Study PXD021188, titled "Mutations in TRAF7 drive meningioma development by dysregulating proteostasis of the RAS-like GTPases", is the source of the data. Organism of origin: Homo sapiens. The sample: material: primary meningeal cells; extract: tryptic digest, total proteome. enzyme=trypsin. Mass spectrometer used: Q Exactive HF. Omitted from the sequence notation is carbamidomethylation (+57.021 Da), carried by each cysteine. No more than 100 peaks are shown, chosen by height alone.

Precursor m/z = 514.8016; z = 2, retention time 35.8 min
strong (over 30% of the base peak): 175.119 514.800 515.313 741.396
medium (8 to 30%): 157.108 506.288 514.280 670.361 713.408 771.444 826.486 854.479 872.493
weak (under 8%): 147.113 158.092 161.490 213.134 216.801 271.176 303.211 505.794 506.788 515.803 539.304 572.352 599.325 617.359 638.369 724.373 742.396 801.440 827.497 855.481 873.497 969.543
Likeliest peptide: RTAQAAAALR [0.99]
PTMs: none | Formula: C42H77N17O13 | Monoisotopic mass: 1027.5887 Da | Matched intensity: 81% | Protein: Galactokinase (GALK1, P51570) | Organism: Homo sapiens | Observed mass: 1027.589 Da
Fragment ions: 157.108: y1-H2O | 158.092: y1-NH3 | 175.119: y1 | 271.176: y2-NH3 | 505.794: p-H2O²⁺ | 506.288: p-NH3²⁺ | 506.788: p-NH3²⁺ isotope | 514.800: p²⁺ | 572.352: y6 | 599.325: b6 | 670.361: b7 | 713.408: a8 | 724.373: b8-NH3 | 741.396: b8 | 742.396: b8 isotope | 771.444: y8 | 826.486: a9 | 827.497: a9 isotope | 854.479: b9 | 855.481: b9 isotope | 872.493: y9 | 873.497: y9 isotope